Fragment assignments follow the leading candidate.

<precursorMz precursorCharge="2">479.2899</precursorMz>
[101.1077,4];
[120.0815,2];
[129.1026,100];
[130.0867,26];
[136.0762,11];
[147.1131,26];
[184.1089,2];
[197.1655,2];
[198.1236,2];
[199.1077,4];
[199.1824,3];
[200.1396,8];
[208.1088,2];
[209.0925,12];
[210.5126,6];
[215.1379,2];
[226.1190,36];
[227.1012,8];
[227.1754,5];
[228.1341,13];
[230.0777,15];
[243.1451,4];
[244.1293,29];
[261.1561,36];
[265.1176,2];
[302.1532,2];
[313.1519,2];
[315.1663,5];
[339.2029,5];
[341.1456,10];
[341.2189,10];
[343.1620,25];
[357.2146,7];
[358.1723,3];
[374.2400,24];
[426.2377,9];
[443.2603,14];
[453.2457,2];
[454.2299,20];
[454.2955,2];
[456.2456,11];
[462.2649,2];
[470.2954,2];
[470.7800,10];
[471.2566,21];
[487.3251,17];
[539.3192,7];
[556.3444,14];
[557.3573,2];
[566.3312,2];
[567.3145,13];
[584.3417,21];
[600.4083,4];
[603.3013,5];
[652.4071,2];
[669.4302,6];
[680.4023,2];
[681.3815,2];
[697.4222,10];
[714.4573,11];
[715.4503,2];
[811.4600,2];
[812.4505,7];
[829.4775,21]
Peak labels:
ion	m/z
y_1+	147.1131
y_2+	261.1561
y_3+	374.2400
y_4+	487.3251
y_5+	600.4083
y_6+	714.4573
y_7+	829.4775
b_2+	244.1293
b_3+	358.1723
b_4+	471.2566
b_5+	584.3417
b_6+	697.4222
b_7+	811.4600
y_1-H2O+	129.1026
y_1-NH3+	130.0867
y_2-H2O+	243.1451
y_3-NH3+	357.2146
y_4-NH3+	470.2954
y_7-NH3+	812.4505
b_2-H2O+	226.1190
b_2-NH3+	227.1012
b_3-NH3+	341.1456
b_4-H2O+	453.2457
b_4-NH3+	454.2299
b_5-H2O+	566.3312
b_5-NH3+	567.3145
b_6-NH3+	680.4023
a_1+	101.1077
a_4+	443.2603
a_5+	556.3444
a_6+	669.4302
prec-NH3++	470.7800
int. II-CO	199.1824
int. NI-CO	200.1396
int. II	227.1754
int. NI	228.1341
int. DN	230.0777
int. NII	341.2189
int. DNI	343.1620
int. DNII	456.2456
Interpretation: KDNIILNK, probability 0.90 / KDNLILNK, probability 0.10
Chemical formula: C42H76N12O13; Theoretical neutral mass: 956.5655 Da; Bonds covered: 7 of 7; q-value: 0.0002; From protein: Multifunctional fusion protein (gcvTPA, Q186L1); Species: Clostridioides difficile

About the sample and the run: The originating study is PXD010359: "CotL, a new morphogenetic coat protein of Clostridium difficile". organism=Clostridioides difficile 630. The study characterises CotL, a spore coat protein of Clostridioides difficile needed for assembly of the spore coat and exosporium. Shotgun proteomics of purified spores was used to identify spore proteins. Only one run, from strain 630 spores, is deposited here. The sample: strain: 630; material: spores; extract: total spore proteins, urea 8 M. Digestion enzyme: trypsin. MS instrument: Q Exactive HF | fragmentation: HCD.